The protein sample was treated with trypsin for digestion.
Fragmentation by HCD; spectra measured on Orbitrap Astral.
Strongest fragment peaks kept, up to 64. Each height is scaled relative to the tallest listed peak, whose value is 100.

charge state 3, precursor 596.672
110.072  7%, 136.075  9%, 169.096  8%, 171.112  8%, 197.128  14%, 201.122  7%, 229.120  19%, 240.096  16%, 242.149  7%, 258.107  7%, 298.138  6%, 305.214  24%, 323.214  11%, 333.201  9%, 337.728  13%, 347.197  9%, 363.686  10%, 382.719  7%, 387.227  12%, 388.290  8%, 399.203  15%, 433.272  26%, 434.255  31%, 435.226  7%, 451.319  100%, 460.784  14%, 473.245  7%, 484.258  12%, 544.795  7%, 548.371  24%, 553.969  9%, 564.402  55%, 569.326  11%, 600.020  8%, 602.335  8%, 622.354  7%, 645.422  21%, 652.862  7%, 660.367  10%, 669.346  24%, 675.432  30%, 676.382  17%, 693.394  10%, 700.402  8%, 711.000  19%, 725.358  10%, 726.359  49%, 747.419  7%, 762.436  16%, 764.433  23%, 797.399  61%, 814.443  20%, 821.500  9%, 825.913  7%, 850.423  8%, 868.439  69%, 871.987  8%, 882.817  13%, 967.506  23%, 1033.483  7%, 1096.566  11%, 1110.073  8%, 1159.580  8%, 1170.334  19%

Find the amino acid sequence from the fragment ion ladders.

Precursor at m/z 596.672 and 3+, hence neutral mass 1786.994 Da.

y series, read from the C-terminus, starting from water plus a proton (19.018):
y1 451.319: +432.301 = K(+304.21)
y2 564.402: +113.083 = L/I
y4 821.500: +257.098 = perhaps A + W, or C(+57.02) + P, or E + Q (order unknown)
From the last y ion up to MH+: 966.50 = an open gap

For the b series, read from the N-terminus and start from a proton (1.007):
b1 434.255: +433.248 = E with the terminal +304.21
b3 726.359: +292.104 = perhaps E + Y (order unknown)
b4 797.399: +71.040 = A
b5 868.439: +71.040 = A
b6 967.506: +99.067 = V
b7 1096.566: +129.060 = E
What is left from the last b ion to MH+ less water: 673.42 = an open gap

From b 1096.566, y 564.402 and the neutral mass: 128.04 = Q

Reading, N- to C-terminus: [TMTpro]-E{292.104}AAVEQLK[TMTpro] (unresolved stretches are given as masses). L stands for leucine or isoleucine, which have the same mass.

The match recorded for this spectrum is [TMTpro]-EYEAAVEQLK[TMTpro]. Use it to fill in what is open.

The gap of 292.104 is YE, calculated 292.106.
Total: 1786.996 Da calculated, 1786.994 Da from the precursor.

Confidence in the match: confident
Matched peaks: 136.075 is Imm-Y; 171.112 is internal AV; 201.122 is internal VE-CO; 229.120 is internal VE; 240.096 is internal EQ-H2O; 242.149 is internal QL; 258.107 is internal EQ; 305.214 is whole tag; 434.255 is b1; 451.319 is y1; 460.784 is y5(2+); 564.402 is y2; 569.326 is a2; 675.432 is y3-NH3; 726.359 is b3; 797.399 is b4; 821.500 is y4; 850.423 is b5-H2O; 868.439 is b5; 967.506 is b6; 1096.566 is b7